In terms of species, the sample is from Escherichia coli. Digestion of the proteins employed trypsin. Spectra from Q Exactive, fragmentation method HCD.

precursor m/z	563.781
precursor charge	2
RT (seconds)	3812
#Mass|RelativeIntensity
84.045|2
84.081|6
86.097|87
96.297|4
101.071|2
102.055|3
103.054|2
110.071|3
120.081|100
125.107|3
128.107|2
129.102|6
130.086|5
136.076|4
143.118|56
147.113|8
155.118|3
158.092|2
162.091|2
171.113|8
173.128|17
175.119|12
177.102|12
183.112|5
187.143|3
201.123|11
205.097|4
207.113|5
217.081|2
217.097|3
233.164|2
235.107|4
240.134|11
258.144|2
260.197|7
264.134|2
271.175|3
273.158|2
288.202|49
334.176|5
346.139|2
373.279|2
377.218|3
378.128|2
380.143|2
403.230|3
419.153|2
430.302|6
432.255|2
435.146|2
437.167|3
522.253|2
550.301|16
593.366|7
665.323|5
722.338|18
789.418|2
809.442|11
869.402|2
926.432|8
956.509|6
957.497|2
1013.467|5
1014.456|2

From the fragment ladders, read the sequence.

Neutral mass 1125.547 Da (precursor m/z 563.781, 2+).

Series: y; read from: C-terminus; start: water plus a proton (19.018):
y1 175.119: +156.101 = R
y2 288.202: +113.083 = L/I
y3 403.230: +115.028 = D
y4 550.301: +147.071 = F
y5 665.323: +115.022 = maybe D
y6 722.338: +57.015 = G
y7 869.402: +147.064 = F
y8 926.432: +57.030 = G
y9 1013.467: +87.035 = S
Step from the final y ion to the whole peptide (MH+): 113.09 = L/I

b-ion ladder, read starting at the N-terminus, from a single proton (1.007):
b2 201.123: +200.116 = tentatively L/I + S, or T + V, order unknown
b3 258.144: +57.021 = G

Together the steps give LSGFG[115.022 Da]FDLR, with each open stretch written as its mass. L = Leu or Ile.

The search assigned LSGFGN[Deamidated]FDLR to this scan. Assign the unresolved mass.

- N[Deamidated]: calculated 115.027, observed 115.022
The peptide's calculated mass is 1125.545 Da.

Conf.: 99%
Labelled peaks: y1 at 175.119 | y2 at 288.202 | y3 at 403.230 | y4 at 550.301 | y5 at 665.323 | y6 at 722.338 | y7 at 869.402 | y8 at 926.432 | y9 at 1013.467 | b2 at 201.123 | b3 at 258.144 | y1-17 at 158.092 | y2-17 at 271.175 | b2-18 at 183.112 | b3-18 at 240.134 | a2 at 173.128 | int GF-28 at 177.102 | int GF at 205.097 | int N[Deamidated]FD at 378.128 | imm. L/I at 86.097 | imm. F at 120.081